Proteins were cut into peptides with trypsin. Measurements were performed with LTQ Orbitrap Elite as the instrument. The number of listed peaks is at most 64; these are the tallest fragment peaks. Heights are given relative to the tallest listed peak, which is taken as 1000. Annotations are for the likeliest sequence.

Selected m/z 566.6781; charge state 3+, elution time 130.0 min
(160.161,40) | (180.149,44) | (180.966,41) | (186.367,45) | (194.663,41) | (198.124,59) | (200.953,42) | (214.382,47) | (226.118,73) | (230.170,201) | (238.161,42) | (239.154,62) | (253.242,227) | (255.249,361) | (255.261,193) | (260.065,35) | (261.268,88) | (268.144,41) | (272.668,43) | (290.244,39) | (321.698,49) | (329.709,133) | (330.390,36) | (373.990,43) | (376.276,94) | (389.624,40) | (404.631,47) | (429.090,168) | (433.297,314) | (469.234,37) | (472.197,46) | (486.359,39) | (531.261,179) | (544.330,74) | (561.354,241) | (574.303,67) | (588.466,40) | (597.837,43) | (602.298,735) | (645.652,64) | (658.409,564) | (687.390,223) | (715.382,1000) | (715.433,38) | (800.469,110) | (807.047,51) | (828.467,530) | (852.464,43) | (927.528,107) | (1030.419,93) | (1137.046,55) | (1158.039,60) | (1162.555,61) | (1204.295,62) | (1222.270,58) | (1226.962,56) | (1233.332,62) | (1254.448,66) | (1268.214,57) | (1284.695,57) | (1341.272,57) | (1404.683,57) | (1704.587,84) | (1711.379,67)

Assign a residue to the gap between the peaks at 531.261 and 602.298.
The gap comes to 71.037. The residue that fits is alanine (A), residue mass 71.037.

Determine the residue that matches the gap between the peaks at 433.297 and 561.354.
Here the gap is 128.057, a match for glutamine (Q) with its residue mass of 128.059.

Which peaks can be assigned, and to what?
715.382: b5 | 602.298: b4 | 658.409: y4 | 828.467: b6 | 433.297: y2 | 561.354: y3 | 687.390: a5 | 230.170: whole tag | 531.261: b3 | 329.709: y4++ | 800.469: a6 | 927.528: b7 | 376.276: y1 | 544.330: y3-NH3 | 226.118: int PQ | 574.303: a4 | 198.124: int PQ-CO | 272.668: y3-NH3++

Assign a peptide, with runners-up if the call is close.
1) (tmt)-N(deam)GEALLVLPQGK(tmt) [fairly high]

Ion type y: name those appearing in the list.
y1, y2, y3 and y4.

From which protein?
15-hydroxyprostaglandin dehydrogenase [NAD(+)] (A0A3Q2EKM4), residues 237 to 248.

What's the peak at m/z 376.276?
m/z 376.276 represents y1, namely the last residue (K), charge 1+.